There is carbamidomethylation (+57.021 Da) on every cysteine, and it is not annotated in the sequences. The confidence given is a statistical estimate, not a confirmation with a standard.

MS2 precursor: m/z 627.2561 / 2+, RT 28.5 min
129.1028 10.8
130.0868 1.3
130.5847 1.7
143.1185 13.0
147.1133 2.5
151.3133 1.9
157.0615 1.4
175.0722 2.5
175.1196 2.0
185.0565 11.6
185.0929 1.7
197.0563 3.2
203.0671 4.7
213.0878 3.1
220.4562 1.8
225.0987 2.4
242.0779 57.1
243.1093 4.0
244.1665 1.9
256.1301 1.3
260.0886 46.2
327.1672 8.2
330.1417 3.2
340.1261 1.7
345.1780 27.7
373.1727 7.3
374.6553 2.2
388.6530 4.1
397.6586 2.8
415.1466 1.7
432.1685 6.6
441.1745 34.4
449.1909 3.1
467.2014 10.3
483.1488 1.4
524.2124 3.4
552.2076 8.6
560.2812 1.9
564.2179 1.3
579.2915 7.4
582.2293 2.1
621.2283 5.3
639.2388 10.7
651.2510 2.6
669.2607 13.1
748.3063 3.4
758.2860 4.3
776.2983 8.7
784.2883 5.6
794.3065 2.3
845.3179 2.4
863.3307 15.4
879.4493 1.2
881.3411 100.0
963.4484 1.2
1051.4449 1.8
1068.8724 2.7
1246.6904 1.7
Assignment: DSGIPDSDHSHS
Certainty: high, 99%
Other candidates: nothing close
Mods: none
Elemental formula: C49H72N16O23
Monoisotopic mass: 1252.4956 Da
Precursor error: +1.6 ppm
Share of listed intensity explained: 78%
From protein: Leucine-rich repeat transmembrane protein FLRT3 (FLRT3, Q9NZU0)
Protein positions: 638-649
Peak annotations:
a2: 175.0722
b2-H2O: 185.0565
PD-CO internal: 185.0929
b2: 203.0671
PD internal: 213.0878
y2-H2O: 225.0987
b3-H2O: 242.0779
y2: 243.1093
b3: 260.0886
y3: 330.1417
SDH internal: 340.1261
a4: 345.1780
b4: 373.1727
PDSD internal: 415.1466
y8-H2O 2+: 432.1685
y8 2+: 441.1745
y4-H2O: 449.1909
y4: 467.2014
PDSDH internal: 552.2076
y5-H2O: 564.2179
y5: 582.2293
PDSDHS internal: 639.2388
y6-H2O: 651.2510
y6: 669.2607
y7: 784.2883
y8-H2O: 863.3307
y8: 881.3411
y10: 1051.4449

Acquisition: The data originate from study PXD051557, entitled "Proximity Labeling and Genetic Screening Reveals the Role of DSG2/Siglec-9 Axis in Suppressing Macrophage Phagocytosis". The sample was sourced from Homo sapiens. Experimental condition: strain: A375 melanoma cell line; material: cells; extract: streptavidin enrichment of biotinylated proteins. Digestion protease: trypsin. Instrument: Q Exactive; fragmentation: HCD.